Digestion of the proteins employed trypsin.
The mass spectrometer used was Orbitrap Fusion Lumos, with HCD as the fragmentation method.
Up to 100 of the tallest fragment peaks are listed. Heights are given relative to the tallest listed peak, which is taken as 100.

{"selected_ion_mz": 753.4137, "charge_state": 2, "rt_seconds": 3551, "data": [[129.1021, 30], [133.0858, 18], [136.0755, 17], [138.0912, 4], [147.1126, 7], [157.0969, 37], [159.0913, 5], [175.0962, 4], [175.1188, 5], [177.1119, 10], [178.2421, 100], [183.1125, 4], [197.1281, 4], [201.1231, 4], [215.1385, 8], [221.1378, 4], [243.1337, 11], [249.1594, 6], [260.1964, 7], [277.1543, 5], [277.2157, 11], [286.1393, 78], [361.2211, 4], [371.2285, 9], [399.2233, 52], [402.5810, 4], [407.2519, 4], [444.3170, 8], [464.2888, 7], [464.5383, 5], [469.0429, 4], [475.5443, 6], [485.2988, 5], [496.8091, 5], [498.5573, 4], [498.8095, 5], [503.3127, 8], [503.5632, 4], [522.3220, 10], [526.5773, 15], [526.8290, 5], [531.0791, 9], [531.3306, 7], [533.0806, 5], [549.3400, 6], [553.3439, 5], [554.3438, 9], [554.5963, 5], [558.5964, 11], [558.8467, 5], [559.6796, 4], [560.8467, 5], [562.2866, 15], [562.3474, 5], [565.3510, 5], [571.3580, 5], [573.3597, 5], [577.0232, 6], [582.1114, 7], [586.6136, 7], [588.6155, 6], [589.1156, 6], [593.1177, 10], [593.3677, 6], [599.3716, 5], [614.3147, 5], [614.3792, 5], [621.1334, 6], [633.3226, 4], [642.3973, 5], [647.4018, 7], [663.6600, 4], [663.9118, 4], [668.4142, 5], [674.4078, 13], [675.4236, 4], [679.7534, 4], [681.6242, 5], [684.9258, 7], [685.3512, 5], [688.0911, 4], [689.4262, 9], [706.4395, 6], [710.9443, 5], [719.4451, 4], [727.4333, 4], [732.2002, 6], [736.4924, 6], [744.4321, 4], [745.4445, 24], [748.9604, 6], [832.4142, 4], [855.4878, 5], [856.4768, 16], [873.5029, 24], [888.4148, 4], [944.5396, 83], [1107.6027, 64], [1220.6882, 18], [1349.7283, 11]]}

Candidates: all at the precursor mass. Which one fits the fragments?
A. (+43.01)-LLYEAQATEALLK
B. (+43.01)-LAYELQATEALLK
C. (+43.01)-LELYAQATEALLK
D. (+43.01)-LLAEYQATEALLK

C fits best. In terms of matched b and y ions, the counts are 13 for A, 11 for B, 17 for C and 11 for D.

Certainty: highly likely, 90%
What each peak is: y1 = 147.1126 | y2 = 260.1964 | y4 = 444.3170 | y5 = 573.3597 | y6 = 674.4078 | y7 = 745.4445 | y8 = 873.5029 | y9 = 944.5396 | y10 = 1107.6027 | y11 = 1220.6882 | y12 = 1349.7283 | b1 = 157.0969 | b2 = 286.1393 | b3 = 399.2233 | b4 = 562.2866 | b5 = 633.3226 | b7 = 832.4142 | y7-H2O = 727.4333 | y8-H2O = 855.4878 | y8-NH3 = 856.4768 | a1 = 129.1021 | a3 = 371.2285 | internal EL-CO = 215.1385 | internal EL = 243.1337 | internal LY-CO = 249.1594 | internal LY = 277.1543 | imm. Y = 136.0755